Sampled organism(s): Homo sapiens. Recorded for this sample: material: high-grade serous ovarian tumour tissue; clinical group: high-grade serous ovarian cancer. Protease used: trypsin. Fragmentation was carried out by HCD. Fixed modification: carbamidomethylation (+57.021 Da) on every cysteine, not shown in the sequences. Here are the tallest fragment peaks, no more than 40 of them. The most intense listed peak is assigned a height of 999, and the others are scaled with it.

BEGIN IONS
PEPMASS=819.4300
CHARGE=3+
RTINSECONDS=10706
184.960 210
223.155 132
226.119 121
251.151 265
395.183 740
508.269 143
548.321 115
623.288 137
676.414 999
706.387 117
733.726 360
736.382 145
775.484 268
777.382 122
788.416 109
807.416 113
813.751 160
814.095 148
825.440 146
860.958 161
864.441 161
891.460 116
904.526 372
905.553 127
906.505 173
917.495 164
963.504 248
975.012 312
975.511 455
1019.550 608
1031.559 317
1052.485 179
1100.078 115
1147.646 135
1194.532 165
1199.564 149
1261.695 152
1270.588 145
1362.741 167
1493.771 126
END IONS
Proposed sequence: WAHLDIAGVMTNKDEVPYLRK
Est. probability: 99%
Molecular formula: C111H174N30O31S
Theoretical neutral mass: 2455.2682 Da
Precursor error: -0.0 ppm
Matched intensity: 79%
Bond coverage: 15 of 20
Protein match: Cytosol aminopeptidase (LAP3, P28838)
Residues: 477-497
Residues whose order the peaks leave open: W1-A2, P17-K21
Peak identities: 223.155 (HL-CO internal), 251.151 (HL internal), 395.183 (b3), 508.269 (b4), 623.288 (b5), 676.414 (y5), 733.726 (y19³⁺), 736.382 (b6), 775.484 (y6), 788.416 (y13-NH3²⁺), 807.416 (b7), 813.751 (precursor-NH3³⁺), 825.440 (y14²⁺), 860.958 (y15²⁺), 864.441 (b8), 904.526 (y7), 917.495 (y16²⁺), 963.504 (b9), 975.012 (y17²⁺), 975.511 (y17²⁺ isotope), 1019.550 (y8), 1031.559 (y18²⁺), 1100.078 (y19²⁺), 1147.646 (y9), 1261.695 (y10), 1362.741 (y11), 1493.771 (y12)